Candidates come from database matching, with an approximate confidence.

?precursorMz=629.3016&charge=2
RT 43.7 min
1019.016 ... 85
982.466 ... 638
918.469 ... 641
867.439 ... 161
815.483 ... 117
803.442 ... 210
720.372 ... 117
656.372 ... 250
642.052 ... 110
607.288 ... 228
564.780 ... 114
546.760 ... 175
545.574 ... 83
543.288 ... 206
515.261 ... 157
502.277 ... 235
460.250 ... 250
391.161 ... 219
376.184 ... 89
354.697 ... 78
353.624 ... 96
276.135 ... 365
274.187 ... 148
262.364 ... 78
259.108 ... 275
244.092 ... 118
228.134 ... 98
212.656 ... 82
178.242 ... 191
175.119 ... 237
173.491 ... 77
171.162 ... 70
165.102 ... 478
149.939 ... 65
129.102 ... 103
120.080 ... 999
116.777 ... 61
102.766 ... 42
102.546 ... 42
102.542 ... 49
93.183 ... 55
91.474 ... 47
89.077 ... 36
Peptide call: FQDFLM[+15.9949]GEVR
Conf.: 99%
Alternatives: nothing close
Formula: C56H84N14O17S
Calculated monoisotopic mass: 1256.5860 Da
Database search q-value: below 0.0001
Measured neutral mass: 1256.589 Da
Peak labels: F immonium = 120.080; y1 = 175.119; int. QD = 244.092; b2-NH3 = 259.108; y2 = 274.187; b2 = 276.135; int. DFL = 376.184; b3 = 391.161; y4 = 460.250; y5-CH4SO = 543.288; y9-H2O^2 = 546.760; y5 = 607.288; y6-CH4SO = 656.372; y6 = 720.372; y7-CH4SO = 803.442; y7 = 867.439; y8-CH4SO = 918.469; y8 = 982.466

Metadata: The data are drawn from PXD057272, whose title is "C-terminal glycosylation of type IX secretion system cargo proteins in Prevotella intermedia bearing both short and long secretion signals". The material is from Prevotella intermedia ATCC 25611 = DSM 20706. Conditions of this sample: strain: ATCC 25611; medium: brain-heart infusion and tryptic soy broth with hemin, vitamin K and cysteine; time: 24 h growth. Peptides were produced with trypsin as the protease. The mass spectrometer was Orbitrap Fusion Lumos.